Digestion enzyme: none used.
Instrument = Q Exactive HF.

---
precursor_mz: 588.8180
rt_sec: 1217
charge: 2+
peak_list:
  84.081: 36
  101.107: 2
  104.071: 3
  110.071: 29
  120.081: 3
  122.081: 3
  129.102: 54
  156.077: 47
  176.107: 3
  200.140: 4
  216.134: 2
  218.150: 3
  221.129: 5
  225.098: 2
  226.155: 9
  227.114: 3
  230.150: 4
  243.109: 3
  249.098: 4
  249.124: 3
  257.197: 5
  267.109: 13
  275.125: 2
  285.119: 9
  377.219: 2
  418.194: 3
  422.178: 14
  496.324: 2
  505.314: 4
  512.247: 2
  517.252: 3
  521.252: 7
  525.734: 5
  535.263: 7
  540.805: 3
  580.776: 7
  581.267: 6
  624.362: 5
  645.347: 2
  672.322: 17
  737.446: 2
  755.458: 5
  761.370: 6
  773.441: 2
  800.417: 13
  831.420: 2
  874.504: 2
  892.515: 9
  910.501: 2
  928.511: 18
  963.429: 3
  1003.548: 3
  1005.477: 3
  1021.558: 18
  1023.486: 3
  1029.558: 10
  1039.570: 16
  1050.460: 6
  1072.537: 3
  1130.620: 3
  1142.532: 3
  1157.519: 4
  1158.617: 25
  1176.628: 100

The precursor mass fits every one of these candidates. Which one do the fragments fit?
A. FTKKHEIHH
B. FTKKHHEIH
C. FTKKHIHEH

Chosen: C (FTKKHIHEH).

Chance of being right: 0.99
Assigned peaks:
* 84.081 = imm(K-NH3)
* 101.107 = imm(K)
* 110.071 = imm(H)
* 120.081 = imm(F)
* 156.077 = y1
* 221.129 = a2
* 230.150 = TK internal
* 249.124 = b2
* 257.197 = KK internal
* 267.109 = y2-H2O
* 285.119 = y2
* 377.219 = b3
* 422.178 = y3
* 505.314 = b4
* 517.252 = y4-H2O
* 535.263 = y4
* 624.362 = b5-H2O
* 672.322 = y5
* 737.446 = b6-H2O
* 755.458 = b6
* 800.417 = y6
* 874.504 = b7-H2O
* 892.515 = b7
* 910.501 = y7-H2O
* 928.511 = y7
* 1003.548 = b8-H2O
* 1021.558 = b8
* 1029.558 = y8
* 1176.628 = prec